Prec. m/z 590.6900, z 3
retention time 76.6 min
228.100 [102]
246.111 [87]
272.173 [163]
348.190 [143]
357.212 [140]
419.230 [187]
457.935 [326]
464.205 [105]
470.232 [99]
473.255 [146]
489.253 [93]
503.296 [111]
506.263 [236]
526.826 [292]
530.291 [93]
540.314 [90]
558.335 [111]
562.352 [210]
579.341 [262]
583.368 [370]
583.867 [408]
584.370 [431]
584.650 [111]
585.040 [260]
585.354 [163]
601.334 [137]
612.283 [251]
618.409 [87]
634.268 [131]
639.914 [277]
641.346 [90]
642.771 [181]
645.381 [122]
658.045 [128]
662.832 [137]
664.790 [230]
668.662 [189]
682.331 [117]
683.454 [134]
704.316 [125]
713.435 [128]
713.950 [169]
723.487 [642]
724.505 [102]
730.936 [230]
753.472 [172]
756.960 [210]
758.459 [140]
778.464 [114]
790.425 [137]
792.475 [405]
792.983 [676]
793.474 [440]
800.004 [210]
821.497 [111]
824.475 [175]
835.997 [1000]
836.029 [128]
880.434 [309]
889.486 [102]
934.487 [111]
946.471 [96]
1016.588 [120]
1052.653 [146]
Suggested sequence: VSASFLLSQ[+0.9840]LPILKPR (confidence 0.95)
PTMs: deamidation on Q9; Monoisotopic mass: 1769.0451 Da; Precursor error: +1.7 ppm; Intensity explained: 42%; From protein: Nitric oxide synthase, inducible (NOS2, Q27995); Organism: Bos taurus; Precursor neutral mass: 1769.048 Da
Peaks accounted for:
272.173  y2
348.190  int SFL
419.230  int ASFL
526.826  y9²⁺
583.368  y10²⁺
583.867  y10²⁺ iso1
584.370  y10²⁺ iso2
639.914  y11²⁺
713.435  y12²⁺
723.487  y6
756.960  y13²⁺
792.475  y14²⁺
792.983  y14²⁺ iso1
835.997  y15²⁺
934.487  b9
1052.653  y9

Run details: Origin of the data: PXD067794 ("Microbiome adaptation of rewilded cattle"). The sample is from Bos taurus. The study examines the gut microbiome of a herd of rewilded cattle foraging on forest plants, grasses and seaweeds, using metagenomics, metaproteomics and plant DNA sequencing. Faecal samples from one collection period were analysed by metaproteomics to see which forages are digested and how microbial functions look. Conditions of this sample: material: feces; setting: rewilded free-ranging herd, forest and coastal foraging; extract: microbial cell protein, in-gel tryptic digest. Digested with trypsin. The spectra were recorded on timsTOF Pro.